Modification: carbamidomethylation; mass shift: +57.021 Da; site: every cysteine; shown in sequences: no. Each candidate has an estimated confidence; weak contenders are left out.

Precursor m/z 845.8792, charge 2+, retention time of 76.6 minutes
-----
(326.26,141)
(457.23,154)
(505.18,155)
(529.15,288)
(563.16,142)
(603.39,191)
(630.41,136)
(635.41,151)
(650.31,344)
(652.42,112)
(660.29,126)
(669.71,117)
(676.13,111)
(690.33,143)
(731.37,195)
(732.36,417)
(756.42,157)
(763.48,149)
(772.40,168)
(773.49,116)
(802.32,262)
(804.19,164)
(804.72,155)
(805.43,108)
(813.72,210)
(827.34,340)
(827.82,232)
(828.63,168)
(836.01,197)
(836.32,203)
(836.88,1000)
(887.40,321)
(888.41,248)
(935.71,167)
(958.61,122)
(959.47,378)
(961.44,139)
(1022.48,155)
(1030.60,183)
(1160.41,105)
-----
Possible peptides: {"QVM[Oxidation]M[Oxidation]FSATLSQEMR": "confident, 99%"}
Elemental formula: C69H115N19O24S3
Precursor error: -5.1 ppm
Bond coverage: 7 of 13
Protein match: RNA helicase (AB1Y20_005435, A0AB34J456)
Protein positions: 218-231
Species: Prymnesium parvum
Marked peaks: b4-NH3 at 505.18, y4 at 563.16, y5 at 650.31, b5-NH3 at 652.42, y12 2+ at 732.36, b6 at 756.42, y6 at 763.48, b7 at 827.34, prec-H2O 2+ at 836.88, y8 at 935.71, y9 at 1022.48

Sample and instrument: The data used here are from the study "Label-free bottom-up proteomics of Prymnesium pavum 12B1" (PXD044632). The specimen is from Prymnesium parvum. enzyme=trypsin. Instrument: Orbitrap Fusion, CID. The fragment scans are low resolution (about ±0.5 m/z).